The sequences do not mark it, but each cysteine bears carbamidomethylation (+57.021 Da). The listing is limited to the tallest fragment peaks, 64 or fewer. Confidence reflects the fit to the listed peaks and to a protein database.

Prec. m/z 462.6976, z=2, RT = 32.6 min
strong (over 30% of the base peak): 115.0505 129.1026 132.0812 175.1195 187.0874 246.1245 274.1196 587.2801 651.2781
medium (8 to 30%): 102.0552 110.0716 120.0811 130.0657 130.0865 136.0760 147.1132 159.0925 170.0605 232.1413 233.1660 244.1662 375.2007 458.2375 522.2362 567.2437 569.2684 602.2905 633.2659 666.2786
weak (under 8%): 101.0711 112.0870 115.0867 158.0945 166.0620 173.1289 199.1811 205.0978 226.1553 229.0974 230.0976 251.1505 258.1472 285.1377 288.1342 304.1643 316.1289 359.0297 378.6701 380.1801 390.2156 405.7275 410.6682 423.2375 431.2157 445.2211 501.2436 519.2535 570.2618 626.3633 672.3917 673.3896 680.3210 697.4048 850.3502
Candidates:
* SWEM(+15.99)AER, firm, 99%
Formula: C38H57N11O14S | Theoretical neutral mass: 923.3807 Da | Error: -0.1 ppm | Bond coverage: 5 of 6 | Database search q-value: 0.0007 | Residues whose order the peaks leave open: S1-W2
Matched peaks:
ion	m/z
y1	175.1195
y2	304.1643
y3	375.2007
y4	522.2362
y5	651.2781
b2	274.1196
y1-NH3	158.0945
y4-CH4SO	458.2375
y5-CH4SO	587.2801
y5-H2O	633.2659
y6-NH3++	410.6682
a2	246.1245
imm. E	102.0552
imm. R-NH3	112.0870
imm. W	159.0925

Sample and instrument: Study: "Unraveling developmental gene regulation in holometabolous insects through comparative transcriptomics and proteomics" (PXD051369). Origin (species): Bombyx mori. Experimental condition: material: whole animal; time: pupa, day 3 post-pupation; stage: pupa. The protein sample was treated with trypsin for digestion. The mass spectrometer used was Orbitrap Exploris 480, with HCD as the fragmentation method.